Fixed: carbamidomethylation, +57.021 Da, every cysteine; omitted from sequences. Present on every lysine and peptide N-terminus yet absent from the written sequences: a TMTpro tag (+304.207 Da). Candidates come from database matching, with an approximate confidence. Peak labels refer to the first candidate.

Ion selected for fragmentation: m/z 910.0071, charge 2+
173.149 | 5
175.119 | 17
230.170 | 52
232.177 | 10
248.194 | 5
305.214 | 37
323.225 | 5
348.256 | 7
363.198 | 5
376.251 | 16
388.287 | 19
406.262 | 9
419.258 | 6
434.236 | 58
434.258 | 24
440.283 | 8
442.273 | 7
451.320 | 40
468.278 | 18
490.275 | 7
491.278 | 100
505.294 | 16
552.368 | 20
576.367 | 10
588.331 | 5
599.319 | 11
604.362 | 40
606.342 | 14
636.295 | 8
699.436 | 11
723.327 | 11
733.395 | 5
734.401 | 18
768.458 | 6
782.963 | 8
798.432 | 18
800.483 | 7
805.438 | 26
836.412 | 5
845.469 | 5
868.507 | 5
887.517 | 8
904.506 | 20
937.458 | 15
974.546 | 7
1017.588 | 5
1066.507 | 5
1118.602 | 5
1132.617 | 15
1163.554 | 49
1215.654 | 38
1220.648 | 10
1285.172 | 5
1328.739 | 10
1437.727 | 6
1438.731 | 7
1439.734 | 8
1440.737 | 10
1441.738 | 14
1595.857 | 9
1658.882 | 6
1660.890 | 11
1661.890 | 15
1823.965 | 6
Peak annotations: 305.214 intact tag, 348.256 a1, 376.251 b1, 451.320 y1, 491.278 b2, 552.368 y2, 576.367 a3, 604.362 b3, 699.436 y3, 800.483 y4, 845.469 b6, 887.517 y5, 974.546 y6, 1118.602 y8, 1215.654 y9, 1328.739 y10
Ranked matches:
1. ADLPGSSSTFTK: 99%
Chemical formula: C68[13C]14H133N15[15N]4O26 | Calculated monoisotopic mass: 1818.0020 Da | Intensity explained: 36% | Bonds covered: 10 of 11 | Protein's organism: Mus musculus | Residues whose order the peaks leave open: G5-S6

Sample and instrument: Species sampled: Mus musculus. Sample conditions: strain: C57BL/6J; material: embryonic heart ventricle; time: embryonic day 15.5; multiplexed genotypes: wild type and homozygous Actn2 p.Met228Thr (6 each). Cleavage enzyme: trypsin. Mass spectrometer: Q Exactive HF.